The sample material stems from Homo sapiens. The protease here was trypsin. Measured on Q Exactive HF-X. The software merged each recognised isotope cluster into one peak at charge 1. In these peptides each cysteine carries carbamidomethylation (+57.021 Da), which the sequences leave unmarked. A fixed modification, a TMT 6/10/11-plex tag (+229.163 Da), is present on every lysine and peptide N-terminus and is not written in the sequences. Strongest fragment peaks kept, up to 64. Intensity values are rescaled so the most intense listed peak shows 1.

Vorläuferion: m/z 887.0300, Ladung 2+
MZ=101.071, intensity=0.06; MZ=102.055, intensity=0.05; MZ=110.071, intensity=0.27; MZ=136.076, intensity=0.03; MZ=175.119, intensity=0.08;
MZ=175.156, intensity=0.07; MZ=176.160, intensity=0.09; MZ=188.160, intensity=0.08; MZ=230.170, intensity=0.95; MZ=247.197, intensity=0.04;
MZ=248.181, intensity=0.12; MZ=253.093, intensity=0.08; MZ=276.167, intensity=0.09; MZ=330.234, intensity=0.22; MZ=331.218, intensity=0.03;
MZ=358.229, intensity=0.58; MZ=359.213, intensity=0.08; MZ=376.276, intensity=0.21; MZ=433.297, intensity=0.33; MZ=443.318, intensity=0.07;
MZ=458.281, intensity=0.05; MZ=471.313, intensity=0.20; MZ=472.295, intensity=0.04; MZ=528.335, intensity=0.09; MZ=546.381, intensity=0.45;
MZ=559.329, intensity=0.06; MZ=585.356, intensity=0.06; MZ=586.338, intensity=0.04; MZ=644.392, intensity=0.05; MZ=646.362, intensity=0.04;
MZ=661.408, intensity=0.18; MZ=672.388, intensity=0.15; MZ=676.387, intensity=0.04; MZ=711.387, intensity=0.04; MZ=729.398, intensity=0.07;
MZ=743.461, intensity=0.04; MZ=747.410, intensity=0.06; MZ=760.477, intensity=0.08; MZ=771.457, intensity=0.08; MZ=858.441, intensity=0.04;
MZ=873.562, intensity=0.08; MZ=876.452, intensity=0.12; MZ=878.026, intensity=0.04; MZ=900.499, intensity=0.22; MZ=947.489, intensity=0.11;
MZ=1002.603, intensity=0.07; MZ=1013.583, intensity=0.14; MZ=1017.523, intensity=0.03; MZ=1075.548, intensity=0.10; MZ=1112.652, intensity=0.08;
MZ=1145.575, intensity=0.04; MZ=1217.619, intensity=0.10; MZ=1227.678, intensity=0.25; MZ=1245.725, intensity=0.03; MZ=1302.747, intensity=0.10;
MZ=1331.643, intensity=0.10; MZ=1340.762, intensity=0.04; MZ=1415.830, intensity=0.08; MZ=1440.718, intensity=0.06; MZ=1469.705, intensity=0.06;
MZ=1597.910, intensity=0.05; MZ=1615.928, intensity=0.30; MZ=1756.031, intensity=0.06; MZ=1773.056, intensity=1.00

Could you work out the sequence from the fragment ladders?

Precursor at m/z 887.0300 and 2+, hence neutral mass 1772.045 Da.

y series, read from the C-terminus, beginning at water plus a proton (19.018):
y1 376.276: +357.258 = K(+229.16)
y2 433.297: +57.021 = G
y3 546.381: +113.084 = L/I
y4 661.408: +115.027 = D
y5 760.477: +99.069 = V
y6 873.562: +113.085 = L/I
y7 1002.603: +129.041 = E
y? 1245.725: +243.122 = a gap that fits R + S (order open)
y? 1302.747: +57.022 = G
y? 1415.830: +113.083 = L/I
What remains between the final y ion and the whole peptide (MH+)? 357.22 = Q with the terminal +229.16

b ions: N-terminus first, starting mass one proton (1.007):
b1 358.229: +357.222 = Q with the terminal +229.16
b2 471.313: +113.084 = L/I
b3 528.335: +57.022 = G
b4 585.356: +57.021 = G
b5 672.388: +87.032 = S
b6 771.457: +99.069 = V
b7 900.499: +129.042 = E
b8 1013.583: +113.084 = L/I
b9 1112.652: +99.069 = V
b10 1227.678: +115.026 = D
b11 1340.762: +113.084 = L/I
Remainder from the last b ion to MH+ minus water: 414.28 = a gap that fits G + K(+229.16) (order open)

The spectrum matches QLGGSVELVDIGK, whose calculated mass is 1772.045 Da. The steps do not tell L from I, so the letters chosen there are not shown by the ladders.

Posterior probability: 0.99
Ion assignments: 101.071 Q immonium | 102.055 E immonium | 230.170 whole tag | 330.234 a_1 | 358.229 b_1 | 376.276 y_1 | 433.297 y_2 | 443.318 a_2 | 471.313 b_2 | 528.335 b_3 | 546.381 y_3 | 585.356 b_4 | 586.338 y_9-NH3^2 | 644.392 a_5 | 661.408 y_4 | 672.388 b_5 | 743.461 a_6 | 760.477 y_5 | 771.457 b_6 | 873.562 y_6 | 878.026 p-H2O^2 | 900.499 b_7 | 1002.603 y_7 | 1013.583 b_8 | 1112.652 b_9 | 1227.678 b_10 | 1245.725 y_10 | 1302.747 y_11 | 1340.762 b_11 | 1415.830 y_12 | 1773.056 p